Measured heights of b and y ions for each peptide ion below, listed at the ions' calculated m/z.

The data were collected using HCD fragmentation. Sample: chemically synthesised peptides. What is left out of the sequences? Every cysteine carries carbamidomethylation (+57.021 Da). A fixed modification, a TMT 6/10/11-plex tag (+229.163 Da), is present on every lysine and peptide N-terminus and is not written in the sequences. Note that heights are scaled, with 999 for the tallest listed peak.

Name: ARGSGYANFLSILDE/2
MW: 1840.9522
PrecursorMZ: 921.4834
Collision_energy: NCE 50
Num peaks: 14
148.06 200 y(1)
263.09 230 y(2)
301.21 300 b(1)
446.75 370 b(7)^2
457.31 160 b(2)
503.77 999 b(8)^2
514.33 20 b(3)
577.30 70 b(9)^2
601.36 30 b(4)
658.38 90 b(5)
821.45 130 b(6)
892.48 150 b(7)
1006.53 340 b(8)
1153.60 30 b(9)

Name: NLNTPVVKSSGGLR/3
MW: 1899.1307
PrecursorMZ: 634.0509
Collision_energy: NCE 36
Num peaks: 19
175.12 999 y(1)
344.21 375 b(1)
457.30 250 b(2)
489.28 125 y(5)
571.34 375 b(3)
576.31 250 y(6)
614.88 500 y(10)^2
662.92 125 b(8)^2
665.41 125 y(11)^2
672.39 375 b(4)
722.43 250 y(12)^2
749.95 125 b(10)^2
778.46 125 b(11)^2
778.97 250 y(13)^2
806.97 375 b(12)^2
863.52 500 b(13)^2
868.51 125 b(6)
933.57 125 y(7)
1228.76 250 y(10)

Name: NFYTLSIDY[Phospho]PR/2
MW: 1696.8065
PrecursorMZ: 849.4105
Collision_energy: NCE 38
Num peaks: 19
175.12 320 y(1)
272.17 290 y(2)
344.21 609 b(1)
491.28 380 b(2)
515.20 999 y(3)
630.23 100 y(4)
654.34 290 b(3)
743.31 70 y(5)
755.39 320 b(4)
830.34 190 y(6)
868.48 180 b(5)
943.43 100 y(7)
955.51 180 b(6)
1044.48 140 y(8)
1068.59 30 b(7)
1183.62 260 b(8)
1207.54 100 y(9)
1354.61 100 y(10)
1426.65 30 b(9)

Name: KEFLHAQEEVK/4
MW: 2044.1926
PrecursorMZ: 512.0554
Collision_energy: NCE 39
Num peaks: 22
238.18 10 y(2)^2
358.74 140 b(2)^2
371.90 260 b(5)^3
376.28 480 y(1)
395.58 60 b(6)^3
432.27 400 b(3)^2
438.26 140 b(7)^3
475.34 350 y(2)
481.28 100 b(8)^3
488.82 999 b(4)^2
524.29 40 b(9)^3
557.34 470 b(5)^2
592.86 190 b(6)^2
604.39 190 y(3)
656.89 40 b(7)^2
721.41 20 b(8)^2
733.43 190 y(4)
785.94 10 b(9)^2
861.49 30 y(5)
863.54 30 b(3)
932.53 20 y(6)
976.62 40 b(4)

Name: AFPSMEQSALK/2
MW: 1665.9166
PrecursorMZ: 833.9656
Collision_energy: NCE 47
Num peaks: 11
301.21 999 b(1)
376.28 220 y(1)
448.28 250 b(2)
489.36 80 y(2)
545.33 10 b(3)
560.40 40 y(3)
632.36 70 b(4)
647.43 40 y(4)
763.40 20 b(5)
775.49 10 y(5)
892.44 20 b(6)

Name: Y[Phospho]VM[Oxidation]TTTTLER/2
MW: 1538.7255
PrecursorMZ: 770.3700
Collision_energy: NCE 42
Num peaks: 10
175.12 999 y(1)
304.16 110 y(2)
417.25 160 y(3)
473.20 559 b(1)
518.29 180 y(4)
572.27 230 b(2)
619.34 190 y(5)
719.30 50 b(3)
720.39 460 y(6)
821.44 140 y(7)

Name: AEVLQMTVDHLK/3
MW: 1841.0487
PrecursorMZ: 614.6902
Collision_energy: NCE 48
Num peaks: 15
301.21 170 b(1)
313.71 80 y(3)^2
371.23 20 y(4)^2
376.28 699 y(1)
430.25 929 b(2)
489.36 470 y(2)
529.32 999 b(3)
626.42 160 y(3)
642.40 480 b(4)
741.45 60 y(4)
770.46 270 b(5)
840.51 20 y(5)
901.50 30 b(6)
941.56 10 y(6)
1002.55 10 b(7)

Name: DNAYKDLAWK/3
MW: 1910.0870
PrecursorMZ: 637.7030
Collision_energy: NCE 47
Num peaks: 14
345.20 999 b(1)
376.28 949 y(1)
459.24 779 b(2)
525.80 80 b(5)^2
530.28 719 b(3)
562.36 579 y(2)
583.32 969 b(6)^2
609.88 20 y(6)^2
633.39 310 y(3)
639.86 120 b(7)^2
675.38 80 b(8)^2
693.34 380 b(4)
746.48 260 y(4)
861.50 140 y(5)

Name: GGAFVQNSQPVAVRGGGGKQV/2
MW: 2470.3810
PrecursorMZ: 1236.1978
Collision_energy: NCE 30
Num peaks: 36
287.19 100 b(1)
344.21 110 b(2)
415.25 320 b(3)
562.32 599 b(4)
660.42 120 y(4)
661.39 659 b(5)
677.41 110 y(12)^2
717.45 90 y(5)
741.44 60 y(13)^2
784.96 90 y(14)^2
789.45 480 b(6)
831.49 350 y(7)
841.98 110 y(15)^2
903.49 400 b(7)
906.01 190 y(16)^2
906.49 80 b(17)^2
955.54 180 y(17)^2
987.59 350 y(8)
990.52 320 b(8)
1029.08 190 y(18)^2
1064.59 80 y(19)^2
1086.66 190 y(9)
1093.11 220 y(20)^2
1113.63 480 b(19)^2
1118.58 839 b(9)
1157.70 649 y(10)
1177.66 879 b(20)^2
1314.70 240 b(11)
1353.82 999 y(12)
1385.74 120 b(12)
1481.88 140 y(13)
1484.81 150 b(13)
1568.91 130 y(14)
1682.95 170 y(15)
1811.01 120 y(16)
1910.08 80 y(17)

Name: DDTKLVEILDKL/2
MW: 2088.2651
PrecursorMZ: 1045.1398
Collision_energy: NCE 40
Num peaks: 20
345.20 160 b(1)
460.22 360 b(2)
489.36 999 y(2)
561.27 80 b(3)
565.84 60 b(6)^2
604.39 160 y(3)
630.37 130 b(7)^2
717.47 180 y(4)
800.96 70 b(10)^2
815.53 100 y(10)^2
830.55 90 y(5)
873.04 100 y(11)^2
918.53 310 b(4)
959.60 110 y(6)
1031.61 240 b(5)
1058.67 100 y(7)
1130.68 170 b(6)
1259.72 340 b(7)
1372.81 100 b(8)
1600.92 150 b(10)